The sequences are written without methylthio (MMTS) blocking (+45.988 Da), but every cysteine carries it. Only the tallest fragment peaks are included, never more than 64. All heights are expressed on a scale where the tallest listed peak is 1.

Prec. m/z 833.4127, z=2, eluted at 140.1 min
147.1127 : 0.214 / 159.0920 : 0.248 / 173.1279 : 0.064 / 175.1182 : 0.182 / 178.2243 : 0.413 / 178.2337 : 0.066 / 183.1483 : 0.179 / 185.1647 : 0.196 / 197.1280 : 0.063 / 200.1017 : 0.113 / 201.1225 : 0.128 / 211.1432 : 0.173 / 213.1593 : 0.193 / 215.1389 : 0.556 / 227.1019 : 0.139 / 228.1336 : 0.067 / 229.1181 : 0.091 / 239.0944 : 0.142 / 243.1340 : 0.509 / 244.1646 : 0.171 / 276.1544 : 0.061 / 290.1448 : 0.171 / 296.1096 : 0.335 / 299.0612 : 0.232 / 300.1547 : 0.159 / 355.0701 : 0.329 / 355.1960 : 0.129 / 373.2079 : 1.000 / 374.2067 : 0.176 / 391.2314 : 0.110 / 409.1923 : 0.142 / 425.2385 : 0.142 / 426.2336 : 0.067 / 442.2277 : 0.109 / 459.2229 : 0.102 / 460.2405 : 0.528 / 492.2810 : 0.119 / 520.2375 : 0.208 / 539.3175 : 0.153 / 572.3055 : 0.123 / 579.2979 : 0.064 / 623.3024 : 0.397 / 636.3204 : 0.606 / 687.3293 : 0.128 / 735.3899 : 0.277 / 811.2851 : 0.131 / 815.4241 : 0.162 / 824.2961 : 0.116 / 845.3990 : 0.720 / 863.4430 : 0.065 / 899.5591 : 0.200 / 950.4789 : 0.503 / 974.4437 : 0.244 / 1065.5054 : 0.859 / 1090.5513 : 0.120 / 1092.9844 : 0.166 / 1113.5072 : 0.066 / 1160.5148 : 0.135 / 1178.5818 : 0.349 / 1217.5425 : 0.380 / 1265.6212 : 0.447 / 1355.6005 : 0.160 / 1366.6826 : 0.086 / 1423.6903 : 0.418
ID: LEGTSLDSQVGGLICK
Posterior probability: 0.99
Modifications: only the fixed ones; Calculated monoisotopic mass: 1664.8113 Da; Error: -0.3 ppm; Bond coverage: 13 of 15; Order taken from the database: L1-E2, G12-L13
Matched peaks: 1065.51 (y10) | 636.32 (y6) | 215.14 (a2) | 243.13 (b2) | 950.48 (y9) | 1265.62 (y12) | 1423.69 (y14) | 1178.58 (y11) | 296.11 (y2) | 735.39 (y7) | 147.11 (y1) | 300.15 (b3) | 409.19 (y3) | 228.13 (GGL internal) | 863.44 (y8) | 579.30 (y5)
Probable co-eluting peptide: CTAQGWEPEVPCVR (2+, m/z 833.85): 175.12 (y1) | 520.24 (y4) | 845.40 (y7) | 974.44 (y8) | 1160.51 (y9) | 1217.54 (y10)

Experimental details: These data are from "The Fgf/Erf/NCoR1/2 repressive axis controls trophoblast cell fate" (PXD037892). Source organism: Mus musculus. The study asks how Fgf/Erk signalling inhibition in mouse trophoblast stem cells turns the repressor Erf into a partner of the NCoR1/2 co-repressor complex to drive differentiation. Flag-tagged Erf or Tbl1x was pulled down from nuclear extracts of PD0325901-treated cells and interactors were identified by mass spectrometry. These two runs are Tbl1x-3xFlag pull-downs after PD treatment. Conditions of this sample: strain: TSGFP trophoblast stem cell line; material: trophoblast stem cells; genotype: Tbl1x-3xFlag overexpression; treatment: PD0325901; dose: 3 µM; extract: anti-FLAG co-immunoprecipitation of nuclear extract, on-bead digest; method: Orbitrap Fusion Lumos. Proteins were subjected to digestion with trypsin. The experiment used HCD for fragmentation.